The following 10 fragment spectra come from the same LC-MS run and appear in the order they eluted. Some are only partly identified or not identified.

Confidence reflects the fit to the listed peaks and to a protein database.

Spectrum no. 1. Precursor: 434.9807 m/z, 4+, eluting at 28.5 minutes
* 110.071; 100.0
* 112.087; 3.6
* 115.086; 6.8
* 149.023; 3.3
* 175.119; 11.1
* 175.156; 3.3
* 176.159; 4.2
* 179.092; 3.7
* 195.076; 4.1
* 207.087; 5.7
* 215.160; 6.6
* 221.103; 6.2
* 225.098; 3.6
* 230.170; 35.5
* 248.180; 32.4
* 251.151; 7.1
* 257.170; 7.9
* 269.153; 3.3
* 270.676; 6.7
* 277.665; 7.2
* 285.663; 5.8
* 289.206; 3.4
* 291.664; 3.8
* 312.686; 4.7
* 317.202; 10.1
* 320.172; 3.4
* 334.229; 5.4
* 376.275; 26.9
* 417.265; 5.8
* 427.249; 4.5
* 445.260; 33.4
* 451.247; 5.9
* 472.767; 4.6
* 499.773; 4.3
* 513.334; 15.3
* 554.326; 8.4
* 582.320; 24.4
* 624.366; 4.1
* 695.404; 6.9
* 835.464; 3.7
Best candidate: (+229.16)-SQHLHS(+79.97)PQHK(+229.16)
Probability: 0.99
Peak identities:
* 110.071; 100.0 (imm H)
* 112.087; 3.6 (n/a)
* 115.086; 6.8 (n/a)
* 149.023; 3.3 (n/a)
* 175.119; 11.1 (n/a)
* 175.156; 3.3 (n/a)
* 176.159; 4.2 (n/a)
* 179.092; 3.7 (n/a)
* 195.076; 4.1 (n/a)
* 207.087; 5.7 (n/a)
* 215.160; 6.6 (n/a)
* 221.103; 6.2 (n/a)
* 225.098; 3.6 (n/a)
* 230.170; 35.5 (whole tag)
* 248.180; 32.4 (n/a)
* 251.151; 7.1 (int. HL)
* 257.170; 7.9 (y2++)
* 269.153; 3.3 (n/a)
* 270.676; 6.7 (n/a)
* 277.665; 7.2 (n/a)
* 285.663; 5.8 (n/a)
* 289.206; 3.4 (a1)
* 291.664; 3.8 (b3++)
* 312.686; 4.7 (y3-NH3++)
* 317.202; 10.1 (b1)
* 320.172; 3.4 (n/a)
* 334.229; 5.4 (n/a)
* 376.275; 26.9 (y1)
* 417.265; 5.8 (a2)
* 427.249; 4.5 (b2-H2O)
* 445.260; 33.4 (b2)
* 451.247; 5.9 (b6-H3PO4++)
* 472.767; 4.6 (y6-H3PO4++)
* 499.773; 4.3 (b7-H3PO4++)
* 513.334; 15.3 (y2)
* 554.326; 8.4 (a3)
* 582.320; 24.4 (b3)
* 624.366; 4.1 (y3-NH3)
* 695.404; 6.9 (b4)
* 835.464; 3.7 (n/a)

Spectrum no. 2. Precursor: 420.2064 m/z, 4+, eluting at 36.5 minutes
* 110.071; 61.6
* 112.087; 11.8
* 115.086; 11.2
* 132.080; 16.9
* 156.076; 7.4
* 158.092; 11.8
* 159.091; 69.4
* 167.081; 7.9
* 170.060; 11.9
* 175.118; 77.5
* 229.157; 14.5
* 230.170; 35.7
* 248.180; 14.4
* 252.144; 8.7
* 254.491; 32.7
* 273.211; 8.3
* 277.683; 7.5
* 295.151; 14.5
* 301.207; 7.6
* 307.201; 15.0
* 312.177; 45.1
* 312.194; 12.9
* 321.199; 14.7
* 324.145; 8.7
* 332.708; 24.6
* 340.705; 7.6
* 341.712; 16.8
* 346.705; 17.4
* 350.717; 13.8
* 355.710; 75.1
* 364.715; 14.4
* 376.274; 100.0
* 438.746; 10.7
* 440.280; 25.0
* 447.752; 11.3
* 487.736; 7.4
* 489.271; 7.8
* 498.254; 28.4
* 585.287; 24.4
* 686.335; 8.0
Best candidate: (+229.16)-ARPSS(+79.97)PSTSWHR
Probability: 0.65
Competing matches: (+229.16)-ARPS(+79.97)SPSTSWHR (confidence 0.25); (+229.16)-ARPSSPS(+79.97)TSWHR (confidence 0.10)
The peaks do not settle the modification site.
Peak identities for the first candidate:
* 110.071; 61.6 (imm H)
* 112.087; 11.8 (imm R-NH3)
* 115.086; 11.2 (n/a)
* 132.080; 16.9 (n/a)
* 156.076; 7.4 (n/a)
* 158.092; 11.8 (y1-NH3)
* 159.091; 69.4 (imm W)
* 167.081; 7.9 (n/a)
* 170.060; 11.9 (n/a)
* 175.118; 77.5 (y1)
* 229.157; 14.5 (b2++)
* 230.170; 35.7 (whole tag)
* 248.180; 14.4 (n/a)
* 252.144; 8.7 (n/a)
* 254.491; 32.7 (n/a)
* 273.211; 8.3 (a1)
* 277.683; 7.5 (b3++)
* 295.151; 14.5 (y2-NH3)
* 301.207; 7.6 (b1)
* 307.201; 15.0 (n/a)
* 312.177; 45.1 (y2)
* 312.194; 12.9 (b4-H2O++)
* 321.199; 14.7 (b4++)
* 324.145; 8.7 (int. WH)
* 332.708; 24.6 (n/a)
* 340.705; 7.6 (n/a)
* 341.712; 16.8 (n/a)
* 346.705; 17.4 (n/a)
* 350.717; 13.8 (n/a)
* 355.710; 75.1 (b5-H3PO4++)
* 364.715; 14.4 (n/a)
* 376.274; 100.0 (n/a)
* 438.746; 10.7 (n/a)
* 440.280; 25.0 (b2-NH3)
* 447.752; 11.3 (b7-H3PO4++)
* 487.736; 7.4 (b7-H2O++)
* 489.271; 7.8 (n/a)
* 498.254; 28.4 (y3)
* 585.287; 24.4 (y4)
* 686.335; 8.0 (y5)

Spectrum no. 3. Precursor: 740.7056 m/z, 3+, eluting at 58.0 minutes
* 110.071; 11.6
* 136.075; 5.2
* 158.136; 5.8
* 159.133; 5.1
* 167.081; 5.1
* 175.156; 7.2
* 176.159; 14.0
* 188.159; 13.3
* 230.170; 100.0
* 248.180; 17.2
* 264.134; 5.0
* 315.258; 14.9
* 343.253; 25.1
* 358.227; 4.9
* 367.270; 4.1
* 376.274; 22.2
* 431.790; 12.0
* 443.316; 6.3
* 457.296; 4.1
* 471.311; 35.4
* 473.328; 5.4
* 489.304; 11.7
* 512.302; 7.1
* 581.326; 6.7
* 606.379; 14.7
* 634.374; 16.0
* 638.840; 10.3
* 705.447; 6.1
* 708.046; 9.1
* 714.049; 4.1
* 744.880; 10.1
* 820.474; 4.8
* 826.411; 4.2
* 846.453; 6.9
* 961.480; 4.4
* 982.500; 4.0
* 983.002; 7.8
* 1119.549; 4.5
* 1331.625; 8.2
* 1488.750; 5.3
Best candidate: (+229.16)-LQYPDDS(+79.97)DDEK(+229.16)K(+229.16)
Probability: 0.99
Peak identities:
* 110.071; 11.6 (n/a)
* 136.075; 5.2 (imm Y)
* 158.136; 5.8 (n/a)
* 159.133; 5.1 (n/a)
* 167.081; 5.1 (n/a)
* 175.156; 7.2 (n/a)
* 176.159; 14.0 (n/a)
* 188.159; 13.3 (n/a)
* 230.170; 100.0 (whole tag)
* 248.180; 17.2 (n/a)
* 264.134; 5.0 (n/a)
* 315.258; 14.9 (a1)
* 343.253; 25.1 (b1)
* 358.227; 4.9 (n/a)
* 367.270; 4.1 (y2++)
* 376.274; 22.2 (y1)
* 431.790; 12.0 (y3++)
* 443.316; 6.3 (a2)
* 457.296; 4.1 (n/a)
* 471.311; 35.4 (b2)
* 473.328; 5.4 (n/a)
* 489.304; 11.7 (y4++)
* 512.302; 7.1 (n/a)
* 581.326; 6.7 (y6-H3PO4++)
* 606.379; 14.7 (a3)
* 634.374; 16.0 (b3)
* 638.840; 10.3 (y7-H3PO4++)
* 705.447; 6.1 (n/a)
* 708.046; 9.1 (parent-H3PO4+++)
* 714.049; 4.1 (n/a)
* 744.880; 10.1 (y9-H3PO4++)
* 820.474; 4.8 (n/a)
* 826.411; 4.2 (y10-H3PO4++)
* 846.453; 6.9 (b5)
* 961.480; 4.4 (b6)
* 982.500; 4.0 (n/a)
* 983.002; 7.8 (n/a)
* 1119.549; 4.5 (n/a)
* 1331.625; 8.2 (n/a)
* 1488.750; 5.3 (y9-H3PO4)

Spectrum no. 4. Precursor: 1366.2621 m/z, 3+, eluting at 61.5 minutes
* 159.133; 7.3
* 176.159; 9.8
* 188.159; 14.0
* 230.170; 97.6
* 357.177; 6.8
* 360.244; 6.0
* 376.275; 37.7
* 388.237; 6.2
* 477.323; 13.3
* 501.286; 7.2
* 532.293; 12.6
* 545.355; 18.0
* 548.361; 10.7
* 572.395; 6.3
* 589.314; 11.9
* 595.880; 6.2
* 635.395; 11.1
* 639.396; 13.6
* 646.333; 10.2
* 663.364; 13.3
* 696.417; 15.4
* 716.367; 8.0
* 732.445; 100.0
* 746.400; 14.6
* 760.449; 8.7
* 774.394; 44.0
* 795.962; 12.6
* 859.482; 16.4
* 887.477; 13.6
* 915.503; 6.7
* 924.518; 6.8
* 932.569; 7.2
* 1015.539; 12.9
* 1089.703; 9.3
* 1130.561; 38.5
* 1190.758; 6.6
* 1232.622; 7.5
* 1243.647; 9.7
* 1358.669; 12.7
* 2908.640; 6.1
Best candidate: (+229.16)-GTGSGGQLQDLDC(+57.02)S(+79.97)S(+79.97)S(+79.97)DDEGAAQNSTK(+229.16)PSATK(+229.16)
Probability: 0.80
Peak identities:
* 159.133; 7.3 (n/a)
* 176.159; 9.8 (n/a)
* 188.159; 14.0 (n/a)
* 230.170; 97.6 (whole tag)
* 357.177; 6.8 (int. LQD)
* 360.244; 6.0 (a2)
* 376.275; 37.7 (y1)
* 388.237; 6.2 (b2)
* 477.323; 13.3 (y2)
* 501.286; 7.2 (n/a)
* 532.293; 12.6 (b4)
* 545.355; 18.0 (y6++)
* 548.361; 10.7 (y3)
* 572.395; 6.3 (n/a)
* 589.314; 11.9 (b5)
* 595.880; 6.2 (y7++)
* 635.395; 11.1 (y4)
* 639.396; 13.6 (y8++)
* 646.333; 10.2 (b6)
* 663.364; 13.3 (n/a)
* 696.417; 15.4 (y9++)
* 716.367; 8.0 (n/a)
* 732.445; 100.0 (y5)
* 746.400; 14.6 (a7)
* 760.449; 8.7 (y10++)
* 774.394; 44.0 (b7)
* 795.962; 12.6 (y11++)
* 859.482; 16.4 (a8)
* 887.477; 13.6 (b8)
* 915.503; 6.7 (y14-H2O++)
* 924.518; 6.8 (y14++)
* 932.569; 7.2 (n/a)
* 1015.539; 12.9 (b9)
* 1089.703; 9.3 (y6)
* 1130.561; 38.5 (b10)
* 1190.758; 6.6 (y7)
* 1232.622; 7.5 (n/a)
* 1243.647; 9.7 (b11)
* 1358.669; 12.7 (b12)
* 2908.640; 6.1 (n/a)

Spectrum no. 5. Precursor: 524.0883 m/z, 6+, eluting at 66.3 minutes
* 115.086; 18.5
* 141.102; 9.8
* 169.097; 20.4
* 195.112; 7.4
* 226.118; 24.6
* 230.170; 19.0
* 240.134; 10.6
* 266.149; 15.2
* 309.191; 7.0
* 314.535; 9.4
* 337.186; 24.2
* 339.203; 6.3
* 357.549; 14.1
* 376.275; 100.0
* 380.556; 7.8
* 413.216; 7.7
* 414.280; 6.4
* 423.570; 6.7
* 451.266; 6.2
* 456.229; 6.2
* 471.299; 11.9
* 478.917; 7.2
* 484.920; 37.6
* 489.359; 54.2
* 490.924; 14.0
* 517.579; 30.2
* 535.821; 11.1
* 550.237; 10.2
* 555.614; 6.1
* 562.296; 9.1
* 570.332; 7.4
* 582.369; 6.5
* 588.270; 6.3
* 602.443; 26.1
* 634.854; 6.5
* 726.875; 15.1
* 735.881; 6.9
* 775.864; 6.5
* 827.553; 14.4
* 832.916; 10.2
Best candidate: (+229.16)-K(+229.16)RES(+79.97)ESES(+79.97)DET(+79.97)PPAAPQLIK(+229.16)
Probability: 0.45
Competing matches: (+229.16)-K(+229.16)RES(+79.97)ES(+79.97)ESDET(+79.97)PPAAPQLIK(+229.16) (confidence 0.30); (+229.16)-K(+229.16)RES(+79.97)ES(+79.97)ES(+79.97)DETPPAAPQLIK(+229.16) (confidence 0.15)
The peaks do not settle the modification site.
Peak identities for the first candidate:
* 115.086; 18.5 (n/a)
* 141.102; 9.8 (n/a)
* 169.097; 20.4 (n/a)
* 195.112; 7.4 (n/a)
* 226.118; 24.6 (n/a)
* 230.170; 19.0 (whole tag)
* 240.134; 10.6 (int. PAA)
* 266.149; 15.2 (int. PPA)
* 309.191; 7.0 (n/a)
* 314.535; 9.4 (n/a)
* 337.186; 24.2 (int. PPAA)
* 339.203; 6.3 (int. PQL)
* 357.549; 14.1 (n/a)
* 376.275; 100.0 (y1)
* 380.556; 7.8 (n/a)
* 413.216; 7.7 (n/a)
* 414.280; 6.4 (y5++)
* 423.570; 6.7 (n/a)
* 451.266; 6.2 (n/a)
* 456.229; 6.2 (n/a)
* 471.299; 11.9 (b4-H3PO4++)
* 478.917; 7.2 (n/a)
* 484.920; 37.6 (n/a)
* 489.359; 54.2 (y2)
* 490.924; 14.0 (n/a)
* 517.579; 30.2 (n/a)
* 535.821; 11.1 (b5-H3PO4++)
* 550.237; 10.2 (n/a)
* 555.614; 6.1 (n/a)
* 562.296; 9.1 (int. PPAAPQ)
* 570.332; 7.4 (n/a)
* 582.369; 6.5 (y9++)
* 588.270; 6.3 (n/a)
* 602.443; 26.1 (y3)
* 634.854; 6.5 (n/a)
* 726.875; 15.1 (n/a)
* 735.881; 6.9 (n/a)
* 775.864; 6.5 (n/a)
* 827.553; 14.4 (y5)
* 832.916; 10.2 (n/a)

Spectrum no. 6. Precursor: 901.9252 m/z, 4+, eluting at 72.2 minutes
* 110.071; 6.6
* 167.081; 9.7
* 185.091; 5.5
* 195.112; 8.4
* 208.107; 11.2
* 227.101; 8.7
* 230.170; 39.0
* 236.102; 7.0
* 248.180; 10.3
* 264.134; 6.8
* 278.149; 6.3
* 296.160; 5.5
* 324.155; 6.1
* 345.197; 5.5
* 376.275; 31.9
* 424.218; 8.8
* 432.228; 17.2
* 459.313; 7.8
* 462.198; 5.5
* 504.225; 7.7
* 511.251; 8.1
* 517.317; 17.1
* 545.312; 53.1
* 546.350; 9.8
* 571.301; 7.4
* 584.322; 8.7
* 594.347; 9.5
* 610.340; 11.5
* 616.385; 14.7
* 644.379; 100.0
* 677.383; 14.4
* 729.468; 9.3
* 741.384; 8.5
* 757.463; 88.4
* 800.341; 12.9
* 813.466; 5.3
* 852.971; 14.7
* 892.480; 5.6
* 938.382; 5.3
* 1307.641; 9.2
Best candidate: (+229.16)-DSLVLPPTQSSSDSS(+79.97)PPEVSGPSSSQMSM(+15.99)K(+229.16) selected as M+1
Probability: 0.25
Competing matches: (+229.16)-DSLVLPPT(+79.97)QSSSDSSPPEVSGPSSSQM(+15.99)SMK(+229.16) selected as M+1 (confidence 0.10); (+229.16)-DSLVLPPT(+79.97)QSSSDSSPPEVSGPSSSQMSM(+15.99)K(+229.16) selected as M+1 (confidence 0.05); (+229.16)-DSLVLPPTQSS(+79.97)SDSSPPEVSGPSSSQMSM(+15.99)K(+229.16) selected as M+1 (confidence 0.05)
The peaks do not settle the modification site.
Peak identities for the first candidate:
* 110.071; 6.6 (n/a)
* 167.081; 9.7 (int. PS-H2O)
* 185.091; 5.5 (int. PS)
* 195.112; 8.4 (int. PP)
* 208.107; 11.2 (n/a)
* 227.101; 8.7 (int. PE)
* 230.170; 39.0 (whole tag)
* 236.102; 7.0 (n/a)
* 248.180; 10.3 (n/a)
* 264.134; 6.8 (n/a)
* 278.149; 6.3 (int. PPT-H2O)
* 296.160; 5.5 (int. PPT)
* 324.155; 6.1 (int. PPE)
* 345.197; 5.5 (b1)
* 376.275; 31.9 (y1)
* 424.218; 8.8 (int. PPTQ)
* 432.228; 17.2 (b2)
* 459.313; 7.8 (y2-CH4SO)
* 462.198; 5.5 (n/a)
* 504.225; 7.7 (n/a)
* 511.251; 8.1 (int. PPTQS)
* 517.317; 17.1 (a3)
* 545.312; 53.1 (b3)
* 546.350; 9.8 (n/a)
* 571.301; 7.4 (n/a)
* 584.322; 8.7 (n/a)
* 594.347; 9.5 (n/a)
* 610.340; 11.5 (y3)
* 616.385; 14.7 (a4)
* 644.379; 100.0 (b4)
* 677.383; 14.4 (y4-CH4SO)
* 729.468; 9.3 (a5)
* 741.384; 8.5 (y4)
* 757.463; 88.4 (b5)
* 800.341; 12.9 (n/a)
* 813.466; 5.3 (n/a)
* 852.971; 14.7 (n/a)
* 892.480; 5.6 (y6-CH4SO)
* 938.382; 5.3 (n/a)
* 1307.641; 9.2 (y11-CH4SO)

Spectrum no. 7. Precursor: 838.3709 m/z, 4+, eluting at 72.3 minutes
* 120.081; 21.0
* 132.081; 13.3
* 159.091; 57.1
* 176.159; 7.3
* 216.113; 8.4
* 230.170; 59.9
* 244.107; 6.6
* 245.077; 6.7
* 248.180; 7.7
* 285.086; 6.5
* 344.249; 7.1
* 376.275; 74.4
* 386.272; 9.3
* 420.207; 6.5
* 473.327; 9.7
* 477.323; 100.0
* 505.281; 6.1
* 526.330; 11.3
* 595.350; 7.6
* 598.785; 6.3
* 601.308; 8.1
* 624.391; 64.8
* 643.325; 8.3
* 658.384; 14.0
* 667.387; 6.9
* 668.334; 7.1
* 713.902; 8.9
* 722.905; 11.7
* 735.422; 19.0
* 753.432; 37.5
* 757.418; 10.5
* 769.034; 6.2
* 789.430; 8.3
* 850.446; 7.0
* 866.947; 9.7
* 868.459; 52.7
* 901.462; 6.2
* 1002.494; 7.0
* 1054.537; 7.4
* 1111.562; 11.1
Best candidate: (+229.16)-RAS(+79.97)S(+79.97)K(+229.16)GGGGYTC(+57.02)QS(+79.97)GSGWDEFTK(+229.16)
Probability: 0.10
Competing matches: (+229.16)-RAS(+79.97)SK(+229.16)GGGGY(+79.97)TC(+57.02)QS(+79.97)GSGWDEFTK(+229.16) (confidence 0.05); (+229.16)-RAS(+79.97)S(+79.97)K(+229.16)GGGGYT(+79.97)C(+57.02)QSGSGWDEFTK(+229.16) (confidence 0.05); (+229.16)-RAS(+79.97)S(+79.97)K(+229.16)GGGGYTC(+57.02)QSGS(+79.97)GWDEFTK(+229.16) (confidence 0.05)
The peaks do not settle the modification site.
Peak identities for the first candidate:
* 120.081; 21.0 (imm F)
* 132.081; 13.3 (n/a)
* 159.091; 57.1 (imm W)
* 176.159; 7.3 (n/a)
* 216.113; 8.4 (int. GW-CO)
* 230.170; 59.9 (whole tag)
* 244.107; 6.6 (int. GW)
* 245.077; 6.7 (int. DE)
* 248.180; 7.7 (n/a)
* 285.086; 6.5 (n/a)
* 344.249; 7.1 (n/a)
* 376.275; 74.4 (y1)
* 386.272; 9.3 (b1)
* 420.207; 6.5 (n/a)
* 473.327; 9.7 (n/a)
* 477.323; 100.0 (y2)
* 505.281; 6.1 (n/a)
* 526.330; 11.3 (b3-H3PO4)
* 595.350; 7.6 (n/a)
* 598.785; 6.3 (n/a)
* 601.308; 8.1 (n/a)
* 624.391; 64.8 (y3)
* 643.325; 8.3 (n/a)
* 658.384; 14.0 (n/a)
* 667.387; 6.9 (n/a)
* 668.334; 7.1 (n/a)
* 713.902; 8.9 (n/a)
* 722.905; 11.7 (n/a)
* 735.422; 19.0 (y4-H2O)
* 753.432; 37.5 (y4)
* 757.418; 10.5 (n/a)
* 769.034; 6.2 (n/a)
* 789.430; 8.3 (n/a)
* 850.446; 7.0 (y5-H2O)
* 866.947; 9.7 (n/a)
* 868.459; 52.7 (y5)
* 901.462; 6.2 (n/a)
* 1002.494; 7.0 (n/a)
* 1054.537; 7.4 (y6)
* 1111.562; 11.1 (y7)

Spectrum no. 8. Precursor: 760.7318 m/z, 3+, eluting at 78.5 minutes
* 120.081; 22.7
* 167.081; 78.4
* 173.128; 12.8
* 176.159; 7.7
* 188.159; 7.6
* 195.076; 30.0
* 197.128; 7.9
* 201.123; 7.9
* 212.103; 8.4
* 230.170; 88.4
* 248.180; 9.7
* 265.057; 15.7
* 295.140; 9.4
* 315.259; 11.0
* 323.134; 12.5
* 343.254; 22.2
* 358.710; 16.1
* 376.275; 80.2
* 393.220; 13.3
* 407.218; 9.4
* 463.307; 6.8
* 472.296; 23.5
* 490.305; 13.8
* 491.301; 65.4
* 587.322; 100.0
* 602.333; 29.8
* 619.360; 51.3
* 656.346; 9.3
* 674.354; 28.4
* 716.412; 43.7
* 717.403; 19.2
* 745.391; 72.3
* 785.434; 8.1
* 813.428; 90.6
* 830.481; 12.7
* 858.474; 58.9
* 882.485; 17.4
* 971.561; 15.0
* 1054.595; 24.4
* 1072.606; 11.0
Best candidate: (+229.16)-LEN(+0.98)SALLT(+79.97)VEPSPQDK(+229.16)
Probability: 0.80
Peak identities:
* 120.081; 22.7 (n/a)
* 167.081; 78.4 (n/a)
* 173.128; 12.8 (n/a)
* 176.159; 7.7 (n/a)
* 188.159; 7.6 (n/a)
* 195.076; 30.0 (n/a)
* 197.128; 7.9 (n/a)
* 201.123; 7.9 (n/a)
* 212.103; 8.4 (n/a)
* 230.170; 88.4 (whole tag)
* 248.180; 9.7 (n/a)
* 265.057; 15.7 (n/a)
* 295.140; 9.4 (n/a)
* 315.259; 11.0 (a1)
* 323.134; 12.5 (n/a)
* 343.254; 22.2 (b1)
* 358.710; 16.1 (y4++)
* 376.275; 80.2 (y1)
* 393.220; 13.3 (y5-H2O++)
* 407.218; 9.4 (n/a)
* 463.307; 6.8 (n/a)
* 472.296; 23.5 (b2)
* 490.305; 13.8 (n/a)
* 491.301; 65.4 (y2)
* 587.322; 100.0 (b3)
* 602.333; 29.8 (y3-NH3)
* 619.360; 51.3 (y3)
* 656.346; 9.3 (b4-H2O)
* 674.354; 28.4 (b4)
* 716.412; 43.7 (y4)
* 717.403; 19.2 (n/a)
* 745.391; 72.3 (b5)
* 785.434; 8.1 (y5-H2O)
* 813.428; 90.6 (n/a)
* 830.481; 12.7 (a6)
* 858.474; 58.9 (b6)
* 882.485; 17.4 (y6-H2O)
* 971.561; 15.0 (b7)
* 1054.595; 24.4 (b8-H3PO4)
* 1072.606; 11.0 (n/a)

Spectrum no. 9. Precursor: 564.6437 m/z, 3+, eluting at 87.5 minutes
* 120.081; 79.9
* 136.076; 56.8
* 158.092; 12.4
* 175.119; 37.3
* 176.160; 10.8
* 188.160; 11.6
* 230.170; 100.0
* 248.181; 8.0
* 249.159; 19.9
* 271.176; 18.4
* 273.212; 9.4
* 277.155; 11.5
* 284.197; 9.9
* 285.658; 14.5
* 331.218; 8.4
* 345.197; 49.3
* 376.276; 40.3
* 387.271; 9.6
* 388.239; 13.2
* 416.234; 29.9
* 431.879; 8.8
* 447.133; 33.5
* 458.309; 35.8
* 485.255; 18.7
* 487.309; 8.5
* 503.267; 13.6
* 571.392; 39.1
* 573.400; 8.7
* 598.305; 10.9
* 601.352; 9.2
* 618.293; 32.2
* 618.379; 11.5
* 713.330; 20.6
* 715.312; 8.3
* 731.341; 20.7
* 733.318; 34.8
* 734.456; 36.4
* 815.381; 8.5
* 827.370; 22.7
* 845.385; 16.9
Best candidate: (+229.16)-TS(-18.01)SEDNLYLAVLR
Probability: 0.40
Competing matches: (+229.16)-TSS(-18.01)EDNLYLAVLR (confidence 0.40)
The peaks do not settle the modification site.
Peak identities for the first candidate:
* 120.081; 79.9 (n/a)
* 136.076; 56.8 (imm Y)
* 158.092; 12.4 (y1-NH3)
* 175.119; 37.3 (y1)
* 176.160; 10.8 (n/a)
* 188.160; 11.6 (n/a)
* 230.170; 100.0 (whole tag)
* 248.181; 8.0 (n/a)
* 249.159; 19.9 (n/a)
* 271.176; 18.4 (y2-NH3)
* 273.212; 9.4 (n/a)
* 277.155; 11.5 (n/a)
* 284.197; 9.9 (int. LAV)
* 285.658; 14.5 (n/a)
* 331.218; 8.4 (b1)
* 345.197; 49.3 (n/a)
* 376.276; 40.3 (n/a)
* 387.271; 9.6 (y3)
* 388.239; 13.2 (n/a)
* 416.234; 29.9 (n/a)
* 431.879; 8.8 (n/a)
* 447.133; 33.5 (n/a)
* 458.309; 35.8 (y4)
* 485.255; 18.7 (n/a)
* 487.309; 8.5 (n/a)
* 503.267; 13.6 (n/a)
* 571.392; 39.1 (y5)
* 573.400; 8.7 (n/a)
* 598.305; 10.9 (b4-H2O)
* 601.352; 9.2 (n/a)
* 618.293; 32.2 (n/a)
* 618.379; 11.5 (n/a)
* 713.330; 20.6 (b5-H2O)
* 715.312; 8.3 (n/a)
* 731.341; 20.7 (b5)
* 733.318; 34.8 (n/a)
* 734.456; 36.4 (y6)
* 815.381; 8.5 (n/a)
* 827.370; 22.7 (b6-H2O)
* 845.385; 16.9 (b6)

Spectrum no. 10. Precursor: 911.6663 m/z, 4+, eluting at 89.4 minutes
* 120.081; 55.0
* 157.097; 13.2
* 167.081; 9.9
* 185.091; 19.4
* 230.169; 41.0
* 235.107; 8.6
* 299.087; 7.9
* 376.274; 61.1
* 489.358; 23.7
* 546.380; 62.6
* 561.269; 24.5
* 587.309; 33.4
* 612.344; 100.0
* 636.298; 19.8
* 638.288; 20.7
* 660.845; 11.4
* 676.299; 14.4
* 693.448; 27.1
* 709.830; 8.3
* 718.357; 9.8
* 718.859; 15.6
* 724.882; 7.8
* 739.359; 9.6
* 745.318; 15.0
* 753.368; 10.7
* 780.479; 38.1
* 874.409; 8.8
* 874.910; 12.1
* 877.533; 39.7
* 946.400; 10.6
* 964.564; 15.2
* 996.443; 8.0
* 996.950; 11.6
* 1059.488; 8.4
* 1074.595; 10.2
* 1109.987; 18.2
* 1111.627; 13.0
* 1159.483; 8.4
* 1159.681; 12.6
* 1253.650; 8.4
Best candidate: (+229.16)-SEDDS(+79.97)AK(+229.16)FDSNEEDS(+79.97)ASVFSPSFGLK(+229.16) selected as M+1
Probability: 0.35
Competing matches: (+229.16)-SEDDS(+79.97)AK(+229.16)FDSNEEDSAS(+79.97)VFSPSFGLK(+229.16) selected as M+1 (confidence 0.30); (+229.16)-SEDDS(+79.97)AK(+229.16)FDS(+79.97)NEEDSASVFSPSFGLK(+229.16) selected as M+1 (confidence 0.30)
The peaks do not settle the modification site.
Peak identities for the first candidate:
* 120.081; 55.0 (imm F)
* 157.097; 13.2 (int. SP-CO)
* 167.081; 9.9 (int. SP-H2O)
* 185.091; 19.4 (int. SP)
* 230.169; 41.0 (whole tag)
* 235.107; 8.6 (int. FS)
* 299.087; 7.9 (n/a)
* 376.274; 61.1 (y1)
* 489.358; 23.7 (y2)
* 546.380; 62.6 (y3)
* 561.269; 24.5 (b3)
* 587.309; 33.4 (b7-H3PO4++)
* 612.344; 100.0 (n/a)
* 636.298; 19.8 (b7++)
* 638.288; 20.7 (n/a)
* 660.845; 11.4 (b8-H3PO4++)
* 676.299; 14.4 (b4)
* 693.448; 27.1 (y4)
* 709.830; 8.3 (b8++)
* 718.357; 9.8 (b9-H3PO4++)
* 718.859; 15.6 (b9-H3PO4++ 13C)
* 724.882; 7.8 (n/a)
* 739.359; 9.6 (n/a)
* 745.318; 15.0 (b5-H3PO4)
* 753.368; 10.7 (n/a)
* 780.479; 38.1 (y5)
* 874.409; 8.8 (n/a)
* 874.910; 12.1 (n/a)
* 877.533; 39.7 (y6)
* 946.400; 10.6 (n/a)
* 964.564; 15.2 (y7)
* 996.443; 8.0 (n/a)
* 996.950; 11.6 (n/a)
* 1059.488; 8.4 (n/a)
* 1074.595; 10.2 (n/a)
* 1109.987; 18.2 (n/a)
* 1111.627; 13.0 (y8)
* 1159.483; 8.4 (n/a)
* 1159.681; 12.6 (n/a)
* 1253.650; 8.4 (n/a)

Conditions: Source organism: Homo sapiens. The sample: material: biliary tract cancer cells; strain: KKU-213; time: 30 min; extract: Fe(III)-IMAC phosphopeptide enrichment. The enzyme used for digestion was trypsin. Tandem mass spectra were obtained on Q Exactive.